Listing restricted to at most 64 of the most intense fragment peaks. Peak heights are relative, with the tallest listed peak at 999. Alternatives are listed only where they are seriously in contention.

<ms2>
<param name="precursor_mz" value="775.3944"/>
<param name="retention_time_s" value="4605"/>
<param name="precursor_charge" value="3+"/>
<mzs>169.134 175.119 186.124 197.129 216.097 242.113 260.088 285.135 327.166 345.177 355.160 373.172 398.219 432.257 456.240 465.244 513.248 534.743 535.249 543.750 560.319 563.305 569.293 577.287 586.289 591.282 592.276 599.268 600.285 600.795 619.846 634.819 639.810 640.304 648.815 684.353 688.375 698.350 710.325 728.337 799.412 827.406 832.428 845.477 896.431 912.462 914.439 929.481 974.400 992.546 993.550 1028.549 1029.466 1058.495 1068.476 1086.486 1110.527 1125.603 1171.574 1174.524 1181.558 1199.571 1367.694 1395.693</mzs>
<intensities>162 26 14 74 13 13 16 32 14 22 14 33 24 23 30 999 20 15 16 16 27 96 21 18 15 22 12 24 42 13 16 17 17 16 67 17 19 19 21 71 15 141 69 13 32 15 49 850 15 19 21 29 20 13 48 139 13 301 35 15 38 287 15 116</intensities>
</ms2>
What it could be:
- FHLDSQVSN(+0.98)GLPVPGSQQSAVR [confident]
Modified residues: deamidation on N9 | Calculated monoisotopic mass: 2323.1557 Da | Precursor error: +2.4 ppm | Backbone bonds with an ion: 17 of 21 | Neutral mass: 2323.161 Da | Order not fixed by the main ion series: F1-H2, G15-S16, S19-V21
Marked peaks:
169.13  PV-CO internal
175.12  y1
197.13  PV internal
216.10  SQ internal
242.11  PGS internal
260.09  SN(+0.98)G internal
285.14  b2
373.17  SN(+0.98)GL internal
398.22  b3
432.26  y4
456.24  y9-H2O++
465.24  y9++
513.25  b4
534.74  b10-H2O++
535.25  b10-H2O++ isotope
543.75  b10++
560.32  y5
563.31  y11++
591.28  b11-H2O++
600.29  b5
619.85  y12++
639.81  b12-H2O++
640.30  b12-NH3++
648.82  b12++
688.38  y6
698.35  b13++
710.33  b6-H2O
728.34  b6
799.41  a7
827.41  b7
832.43  y8
896.43  b8-H2O
912.46  y9-NH3
914.44  b8
929.48  y9
1028.55  y10
1029.47  b9
1058.50  a10
1068.48  b10-H2O
1086.49  b10
1125.60  y11
1171.57  a11
1181.56  b11-H2O
1199.57  b11
1367.69  a13
1395.69  b13

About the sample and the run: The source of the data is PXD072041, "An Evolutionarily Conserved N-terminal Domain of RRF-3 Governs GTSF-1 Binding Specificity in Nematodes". The study covers Caenorhabditis briggsae and Pristionchus pacificus. Experimental condition: material: whole animals (gravid adults); genotype: wild type; treatment: IgG control (rabbit IgG); time: adult; extract: immunoprecipitation. Peptides were produced with trypsin as the protease. Instrument: Q Exactive Plus; fragmentation: HCD.